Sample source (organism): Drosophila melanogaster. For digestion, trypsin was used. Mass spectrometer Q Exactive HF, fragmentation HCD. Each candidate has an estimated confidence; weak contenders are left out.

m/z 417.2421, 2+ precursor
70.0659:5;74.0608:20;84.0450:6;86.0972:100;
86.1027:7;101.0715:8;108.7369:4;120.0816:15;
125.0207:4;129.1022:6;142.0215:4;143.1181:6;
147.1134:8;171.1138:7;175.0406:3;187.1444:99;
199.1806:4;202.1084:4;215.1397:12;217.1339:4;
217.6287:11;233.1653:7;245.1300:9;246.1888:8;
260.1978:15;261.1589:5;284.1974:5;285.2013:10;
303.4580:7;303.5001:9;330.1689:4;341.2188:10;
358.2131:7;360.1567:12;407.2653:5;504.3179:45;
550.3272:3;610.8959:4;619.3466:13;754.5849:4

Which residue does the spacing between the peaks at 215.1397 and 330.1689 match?
Subtraction gives 115.0292, which matches the residue mass of aspartate (D) (115.0269).

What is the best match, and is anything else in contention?
TLDPFLK
Conf.: 0.99
Also possible: n/a

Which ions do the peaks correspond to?
mz,ion
70.0659,imm. P
74.0608,a(1)+
86.0972,imm. L/I
120.0816,imm. F
129.1022,y(1)-H2O+
147.1134,y(1)+
187.1444,a(2)+
215.1397,b(2)+
217.1339,internal-PF-CO
233.1653,internal-FL-CO
245.1300,internal-PF
260.1978,y(2)+
261.1589,internal-FL
330.1689,b(3)+
358.2131,internal-PFL
360.1567,internal-DPF
407.2653,y(3)+
504.3179,y(4)+
619.3466,y(5)+

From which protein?
RE65032p (Q6AWP5), residues 310 to 316 (shared; other genes: 1).

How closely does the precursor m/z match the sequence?
From the calculated m/z, 417.2420, an error of +0.2 ppm follows.

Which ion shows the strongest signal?
m/z 86.0972 is labelled imm. L/I, which refers to the immonium ion of leucine or isoleucine.

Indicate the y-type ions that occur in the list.
y1, y2, y3, y4 and y5.